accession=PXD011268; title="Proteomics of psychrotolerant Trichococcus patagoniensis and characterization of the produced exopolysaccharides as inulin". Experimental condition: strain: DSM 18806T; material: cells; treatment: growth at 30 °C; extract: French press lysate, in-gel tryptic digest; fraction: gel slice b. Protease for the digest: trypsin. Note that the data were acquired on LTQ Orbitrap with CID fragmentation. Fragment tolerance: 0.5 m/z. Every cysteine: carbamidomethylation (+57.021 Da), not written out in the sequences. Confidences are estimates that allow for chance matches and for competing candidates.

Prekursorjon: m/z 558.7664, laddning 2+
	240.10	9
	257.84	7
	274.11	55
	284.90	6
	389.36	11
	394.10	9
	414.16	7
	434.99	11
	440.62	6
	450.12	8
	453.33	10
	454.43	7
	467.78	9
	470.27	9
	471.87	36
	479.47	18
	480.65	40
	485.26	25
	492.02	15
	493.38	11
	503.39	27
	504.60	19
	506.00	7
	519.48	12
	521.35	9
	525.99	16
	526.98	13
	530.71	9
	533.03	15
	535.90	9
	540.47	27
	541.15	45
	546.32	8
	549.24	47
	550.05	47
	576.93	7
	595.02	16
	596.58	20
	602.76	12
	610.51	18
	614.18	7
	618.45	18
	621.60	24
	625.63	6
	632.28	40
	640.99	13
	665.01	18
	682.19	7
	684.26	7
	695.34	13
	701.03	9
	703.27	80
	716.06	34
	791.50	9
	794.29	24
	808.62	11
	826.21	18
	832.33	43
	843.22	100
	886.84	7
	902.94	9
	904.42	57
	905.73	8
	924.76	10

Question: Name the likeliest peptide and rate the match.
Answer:
* VGQEAENDVR 99%

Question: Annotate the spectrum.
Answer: 843.22 b8; 703.27 y6; 274.11 y2; 550.05 precursor-H2O 2+; 832.33 y7; 480.65 y8 2+; 632.28 y5; 485.26 b5; 826.21 b8-NH3; 614.18 b6; 414.16 b4